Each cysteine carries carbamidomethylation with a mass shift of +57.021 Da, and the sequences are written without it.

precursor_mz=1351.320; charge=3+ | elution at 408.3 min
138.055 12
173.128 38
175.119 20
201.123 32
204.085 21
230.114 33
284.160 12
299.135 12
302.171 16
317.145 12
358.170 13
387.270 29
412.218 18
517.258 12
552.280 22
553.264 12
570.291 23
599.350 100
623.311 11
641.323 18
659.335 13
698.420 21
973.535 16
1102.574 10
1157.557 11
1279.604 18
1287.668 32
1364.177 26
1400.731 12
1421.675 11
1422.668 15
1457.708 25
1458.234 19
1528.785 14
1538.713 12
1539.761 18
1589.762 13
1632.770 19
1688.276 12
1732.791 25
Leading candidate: SLTQSAAQSTYADGIQDYWADHLQLGQEFQVPDVLR selected as M+1 (confidence 85%)
PTMs: none; Taxon: Homo sapiens; Measured neutral mass: 4050.938 Da (M+1 peak)
Annotated peaks: 173.128 a2+, 175.119 y1+, 201.123 b2+, 230.114 internal TQ, 284.160 b3-H2O+, 299.135 internal TQS-H2O, 302.171 b3+, 317.145 internal TQS, 358.170 internal QSAA, 387.270 y3+, 412.218 b4-H2O+, 517.258 b5+, 570.291 b6-H2O+, 599.350 y5+, 641.323 b7-H2O+, 659.335 b7+, 698.420 y6+, 973.535 y8+, 1102.574 y9+, 1287.668 y11+, 1364.177 y23++, 1400.731 y12+, 1421.675 y24++, 1528.785 y13+, 1538.713 y26++, 1632.770 y28++, 1688.276 y29-NH3++

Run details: Species of origin: Homo sapiens. Cleavage enzyme: trypsin. Peptide fragmentation: HCD.